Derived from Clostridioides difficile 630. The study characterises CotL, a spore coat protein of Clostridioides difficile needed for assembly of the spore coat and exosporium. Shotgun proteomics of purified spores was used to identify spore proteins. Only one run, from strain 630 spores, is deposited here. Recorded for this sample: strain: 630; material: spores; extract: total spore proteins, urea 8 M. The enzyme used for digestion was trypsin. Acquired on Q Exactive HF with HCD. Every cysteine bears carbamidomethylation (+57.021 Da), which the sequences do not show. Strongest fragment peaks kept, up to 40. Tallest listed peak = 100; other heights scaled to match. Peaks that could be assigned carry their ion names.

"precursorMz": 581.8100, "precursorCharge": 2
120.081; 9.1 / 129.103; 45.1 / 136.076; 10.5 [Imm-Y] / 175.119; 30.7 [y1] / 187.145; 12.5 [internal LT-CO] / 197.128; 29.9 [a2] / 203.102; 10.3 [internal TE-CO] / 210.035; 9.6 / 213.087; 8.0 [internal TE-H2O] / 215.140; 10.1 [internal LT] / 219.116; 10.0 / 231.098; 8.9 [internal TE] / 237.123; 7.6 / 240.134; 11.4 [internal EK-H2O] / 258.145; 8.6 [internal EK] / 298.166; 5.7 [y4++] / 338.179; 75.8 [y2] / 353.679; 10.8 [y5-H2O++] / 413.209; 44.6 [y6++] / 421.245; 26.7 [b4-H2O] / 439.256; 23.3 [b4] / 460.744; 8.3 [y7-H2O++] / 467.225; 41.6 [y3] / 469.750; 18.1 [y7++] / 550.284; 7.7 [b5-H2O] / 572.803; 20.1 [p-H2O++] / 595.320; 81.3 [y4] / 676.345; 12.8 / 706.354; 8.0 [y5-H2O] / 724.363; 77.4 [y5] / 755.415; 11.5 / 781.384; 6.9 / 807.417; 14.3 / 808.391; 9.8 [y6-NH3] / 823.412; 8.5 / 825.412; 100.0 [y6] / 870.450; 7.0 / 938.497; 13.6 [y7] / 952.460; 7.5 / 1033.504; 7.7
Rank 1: (pyro)-QLLTEKEYR (0.99)
Molecular formula: C52H83N13O17; Theoretical neutral mass: 1161.6030 Da; Bonds covered: 7 of 8; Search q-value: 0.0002; Species: Clostridioides difficile; Stretches of unproven order: Q1-L2